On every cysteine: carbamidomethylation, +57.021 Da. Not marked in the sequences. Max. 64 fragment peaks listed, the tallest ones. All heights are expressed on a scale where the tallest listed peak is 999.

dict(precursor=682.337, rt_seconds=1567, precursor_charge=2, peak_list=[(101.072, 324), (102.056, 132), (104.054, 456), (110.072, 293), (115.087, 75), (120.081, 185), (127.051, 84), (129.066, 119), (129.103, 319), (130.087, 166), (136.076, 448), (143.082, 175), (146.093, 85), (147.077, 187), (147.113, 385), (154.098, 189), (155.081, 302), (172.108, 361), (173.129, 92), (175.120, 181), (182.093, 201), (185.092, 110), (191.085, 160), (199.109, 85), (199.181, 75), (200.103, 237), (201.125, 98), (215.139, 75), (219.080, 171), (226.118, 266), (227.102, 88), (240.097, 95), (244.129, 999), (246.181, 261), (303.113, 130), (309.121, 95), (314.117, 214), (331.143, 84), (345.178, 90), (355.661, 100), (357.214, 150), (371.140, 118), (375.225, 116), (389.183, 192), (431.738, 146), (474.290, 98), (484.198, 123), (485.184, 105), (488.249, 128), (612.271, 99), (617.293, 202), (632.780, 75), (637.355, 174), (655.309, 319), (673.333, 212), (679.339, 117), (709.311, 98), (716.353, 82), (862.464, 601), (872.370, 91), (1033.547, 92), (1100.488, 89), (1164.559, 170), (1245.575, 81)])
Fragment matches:
101.072: a1+
102.056: imm(E)
104.054: imm(M)
129.103: y1-H2O+
130.087: y1-NH3+
136.076: imm(Y)
147.113: y1+
172.108: a2+
182.093: b2-H2O+
200.103: b2+
226.118: int. PQ
246.181: y2+
303.113: int. MGN
314.117: b3-NH3+
331.143: b3+
357.214: y3-H2O+
371.140: b4-NH3+
375.225: y3+
389.183: int. PQY
431.738: y7++
474.290: y4+
484.198: b5-H2O+
485.184: b5-NH3+
488.249: int. PQYV
617.293: int. PQYVE
637.355: y5+
673.333: prec-H2O++
709.311: b7-H2O+
862.464: y7+
872.370: b8-H2O+
1033.547: y9+
1100.488: b10-H2O+
1164.559: y10+
Best candidate: QAMGNPQYVEVK (99%)
Modifications: none; Theoretical neutral mass: 1362.6602 Da; Precursor neutral mass: 1362.659 Da; Order not shown by the fragments: Q1-A2, G4-N5, P6-Q7

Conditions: For digestion, trypsin was used. Method used for fragmentation: HCD.